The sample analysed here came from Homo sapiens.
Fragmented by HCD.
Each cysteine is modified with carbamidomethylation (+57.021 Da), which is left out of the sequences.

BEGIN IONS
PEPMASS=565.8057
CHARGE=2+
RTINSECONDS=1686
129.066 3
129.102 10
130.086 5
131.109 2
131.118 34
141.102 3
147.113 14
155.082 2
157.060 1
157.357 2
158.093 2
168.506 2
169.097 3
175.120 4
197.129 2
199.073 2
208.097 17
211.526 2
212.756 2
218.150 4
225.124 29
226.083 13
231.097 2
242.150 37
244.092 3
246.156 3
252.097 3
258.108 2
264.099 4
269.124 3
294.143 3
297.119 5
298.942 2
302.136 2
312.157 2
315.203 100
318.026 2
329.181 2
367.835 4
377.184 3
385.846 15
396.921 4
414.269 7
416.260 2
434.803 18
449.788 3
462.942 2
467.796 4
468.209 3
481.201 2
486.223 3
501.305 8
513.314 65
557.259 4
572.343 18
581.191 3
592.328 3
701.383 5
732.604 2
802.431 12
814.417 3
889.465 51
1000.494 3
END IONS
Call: LQSTEASVPAK
Chance of being right: 99%
PTMs: none; Error: -0.9 ppm; Observed mass: 1129.597 Da
Interpreted peaks: 147.113: y1 | 218.150: y2 | 315.203: y3 | 414.269: y4 | 501.305: y5 | 572.343: y6 | 701.383: y7 | 802.431: y8 | 889.465: y9 | 242.150: b2 | 329.181: b3 | 129.102: y1-H2O | 130.086: y1-NH3 | 1000.494: y10-NH3 | 225.124: b2-NH3 | 312.157: b3-NH3 | 141.102: internal-PA-CO | 169.097: internal-PA | 197.129: internal-VP | 231.097: internal-TE | 302.136: internal-TEA